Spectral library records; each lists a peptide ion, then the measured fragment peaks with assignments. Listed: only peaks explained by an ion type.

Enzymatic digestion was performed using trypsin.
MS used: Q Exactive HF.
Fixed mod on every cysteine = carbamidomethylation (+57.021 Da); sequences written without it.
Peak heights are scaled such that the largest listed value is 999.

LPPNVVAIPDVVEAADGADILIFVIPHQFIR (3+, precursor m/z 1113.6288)
- {229.12, 44} internal VE
- {309.16, 47} internal PPN
- {312.16, 107} internal PDV
- {359.12, 61} internal DGAD
- {408.22, 164} internal PPNV
- {410.24, 60} internal PNVV
- {411.23, 59} internal PDVV
- {481.28, 98} internal PNVVA
- {507.29, 194} internal PPNVV
- {521.31, 178} b5
- {578.33, 83} internal PPNVVA
- {594.36, 92} internal PNVVAI
- {611.30, 112} internal PDVVEA
- {620.38, 155} b6
- {691.41, 423} b7
- {700.39, 73} y5
- {797.44, 999} y6
- {804.50, 619} b8
- {910.53, 322} y7
- {1009.60, 262} y8
- {1016.57, 51} b10
- {1115.65, 101} b11
- {1156.67, 480} y9
- {1214.71, 68} b12
- {1268.18, 105} y23(2+)
- {1268.68, 190} y23(2+) isotope
- {1269.75, 248} y10
- {1382.84, 215} y11
- {1564.85, 69} y29(2+)
- {1610.94, 147} y13
- {1738.98, 115} y15
- {1854.03, 165} y16
- {1925.06, 108} y17
- {1996.10, 59} y18
- {2125.13, 64} y19
- {2535.38, 80} y23
Probability correct: 98%